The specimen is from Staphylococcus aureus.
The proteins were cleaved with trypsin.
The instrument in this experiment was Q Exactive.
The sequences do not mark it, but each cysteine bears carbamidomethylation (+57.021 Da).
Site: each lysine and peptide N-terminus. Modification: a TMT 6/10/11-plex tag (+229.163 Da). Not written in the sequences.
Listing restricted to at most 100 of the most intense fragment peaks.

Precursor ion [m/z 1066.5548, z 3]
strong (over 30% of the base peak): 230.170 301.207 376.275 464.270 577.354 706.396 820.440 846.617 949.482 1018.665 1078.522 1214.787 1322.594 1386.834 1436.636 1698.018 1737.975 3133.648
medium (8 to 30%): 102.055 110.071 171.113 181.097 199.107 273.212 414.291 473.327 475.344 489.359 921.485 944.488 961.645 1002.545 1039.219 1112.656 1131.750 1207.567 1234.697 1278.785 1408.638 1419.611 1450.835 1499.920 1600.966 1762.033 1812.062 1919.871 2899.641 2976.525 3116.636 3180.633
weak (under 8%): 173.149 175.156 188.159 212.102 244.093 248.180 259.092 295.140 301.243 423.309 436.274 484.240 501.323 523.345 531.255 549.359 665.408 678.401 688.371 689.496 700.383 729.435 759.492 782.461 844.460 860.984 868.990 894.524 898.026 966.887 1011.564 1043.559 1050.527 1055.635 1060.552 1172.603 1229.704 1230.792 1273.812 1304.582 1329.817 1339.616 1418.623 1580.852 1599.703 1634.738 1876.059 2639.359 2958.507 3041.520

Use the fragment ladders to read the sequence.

Neutral precursor mass: 3196.643 Da, from m/z 1066.5548 at charge 3+.

The y ladder begins at 19.018 (water plus a proton) and is read from the C-terminus:
y1 376.275: +357.257 = K(+229.16)
y2 489.359: +113.084 = L/I
y3 846.617: +357.258 = K(+229.16)
y4 961.645: +115.028 = D
y5 1018.665: +57.020 = G
y6 1131.750: +113.085 = L/I
y7 1278.785: +147.035 = M(+15.99)
y9 1450.835: +172.050 = a mass that would fit D + G
y 1876.059: +425.224 = residues not identified by this step
From the last y ion up to MH+: 1321.59 = residues not identified by this step

b fragments, read from the N-terminus, starting with one proton (1.007):
b1 301.207: +300.200 = A with the terminal +229.16
b2 464.270: +163.063 = Y
b3 577.354: +113.084 = L/I
b4 706.396: +129.042 = E
b5 820.440: +114.044 = N
b6 949.482: +129.042 = E
b7 1078.522: +129.040 = E
b8 1207.567: +129.045 = E
b9 1322.594: +115.027 = D
b10 1436.636: +114.042 = N
b12 1634.738: +198.102 = a mass that would fit P + T
b 1919.871: +285.133 = a mass that would fit E + R, or V + W

Joining the ladders at b 1634.738 and y 1450.835: 113.08 = L/I

These singly charged ions give only part of the sequence: AYLENEEEDN[198.102 Da]L[172.050 Da]M[Oxidation]LGDKLK. Mass does not tell L from I, so L stands for either.

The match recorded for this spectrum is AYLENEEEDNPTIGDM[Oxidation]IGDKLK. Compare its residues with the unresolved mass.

- PT: calculated 198.100, observed 198.102
- GD: calculated 172.048, observed 172.050
Peptide mass: 3196.642 Da (calculated).

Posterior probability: 99%
Peak assignments:
102.055 immonium E
171.113 internal IG
181.097 internal PT-H2O
199.107 internal PT
212.102 internal NP
230.170 tag ion
244.093 internal EN
259.092 internal EE
273.212 a1
301.207 b1
376.275 y1
436.274 a2
464.270 b2
484.240 internal PTIGD
489.359 y2
501.323 y5-NH3 2+
549.359 a3
577.354 b3
678.401 a4
706.396 b4
782.461 y10 2+
820.440 b5
846.617 y3
921.485 a6
949.482 b6
961.645 y4
1018.665 y5
1050.527 a7
1078.522 b7
1131.750 y6
1207.567 b8
1214.787 y7-CH4SO
1278.785 y7
1304.582 b9-H2O
1322.594 b9
1329.817 y8-CH4SO
1386.834 y9-CH4SO
1408.638 a10
1418.623 b10-H2O
1419.611 b10-NH3
1436.636 b10
1450.835 y9
1499.920 y10-CH4SO
1600.966 y11-CH4SO
1634.738 b12
1698.018 y12-CH4SO
1812.062 y13-CH4SO
1876.059 y13
1919.871 b15